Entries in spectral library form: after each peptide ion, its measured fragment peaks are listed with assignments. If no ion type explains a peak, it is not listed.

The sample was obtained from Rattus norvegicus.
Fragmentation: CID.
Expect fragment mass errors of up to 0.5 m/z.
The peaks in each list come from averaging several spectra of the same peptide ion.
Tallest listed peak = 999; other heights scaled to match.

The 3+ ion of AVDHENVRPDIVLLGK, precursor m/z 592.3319
- 461.30 145 <b8++>
- 497.60 503 <y13+++>
- 535.90 838 <y14+++>
- 567.50 237 <b10++>
- 568.80 168 <y15+++>
- 612.60 110 <y11++>
- 642.40 90 <y6>
- 664.50 143 <b12-H2O++>
- 673.60 290 <b12++>
- 677.10 323 <y12++>
- 730.10 503 <b13++>
- 745.70 379 <y13++>
- 786.70 185 <b14++>
- 803.20 999 <y14++>
- 815.20 141 <b15++>
- 854.50 68 <y8>
Probability: 99%